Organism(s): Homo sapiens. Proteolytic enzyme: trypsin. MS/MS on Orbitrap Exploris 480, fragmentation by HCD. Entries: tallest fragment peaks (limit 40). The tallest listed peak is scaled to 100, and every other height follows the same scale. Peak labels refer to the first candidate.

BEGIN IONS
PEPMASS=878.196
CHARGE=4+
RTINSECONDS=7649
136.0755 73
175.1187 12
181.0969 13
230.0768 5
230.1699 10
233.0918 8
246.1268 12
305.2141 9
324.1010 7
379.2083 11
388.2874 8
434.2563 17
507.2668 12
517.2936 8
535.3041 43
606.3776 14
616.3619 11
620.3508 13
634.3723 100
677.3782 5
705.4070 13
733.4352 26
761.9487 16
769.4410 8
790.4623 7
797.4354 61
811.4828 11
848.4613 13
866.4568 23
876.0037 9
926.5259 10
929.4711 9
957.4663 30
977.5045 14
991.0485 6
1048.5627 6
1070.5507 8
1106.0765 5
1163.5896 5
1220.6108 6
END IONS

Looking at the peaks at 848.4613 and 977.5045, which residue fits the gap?
A residue mass of 129.0426, that of glutamate (E), matches the observed gap of 129.0432.

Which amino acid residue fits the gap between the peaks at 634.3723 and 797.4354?
Gap: 163.0631 | Match: tyrosine (Y) | Residue mass: 163.0633

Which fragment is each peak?
175.1187: y1, 379.2083: y3, 507.2668: y4, 620.3508: y5, 733.4352: y6, 848.4613: y7, 977.5045: y8, 705.4070: y9++, 761.9487: y10++, 811.4828: y11++, 876.0037: y12++, 926.5259: y13++, 991.0485: y14++, 1048.5627: y15++, 1106.0765: y16++, 1163.5896: y17++, 1220.6108: y18++, 434.2563: b1, 535.3041: b2, 634.3723: b3, 797.4354: b4, 957.4663: b5, 1070.5507: b6, 517.2936: b2-H2O, 616.3619: b3-H2O, 606.3776: a3, 769.4410: a4, 929.4711: a5, 230.0768: int ND, 324.1010: int YC(+57.02), 677.3782: int K(+304.21)ED, 790.4623: int LK(+304.21)ED, 136.0755: Imm-Y, 305.2141: tag ion

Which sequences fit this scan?
(+304.21)-ETVYC(+57.02)LNDDDETEVLK(+304.21)EDIIQGFR (prob. 99%)

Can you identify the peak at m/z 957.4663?
m/z: 957.4663 | Ion: b5 | Description: the first 5 residues (ETVYC), charge 1+

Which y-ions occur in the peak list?
y1, y3, y4, y5, y6, y7, y8, y9, y10, y11, y12, y13, y14, y15, y16, y17 and y18.

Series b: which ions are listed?
b1, b2, b3, b4, b5 and b6.

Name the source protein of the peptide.
X-ray repair cross-complementing protein 5 (XRCC5, P13010), residues 292 to 315.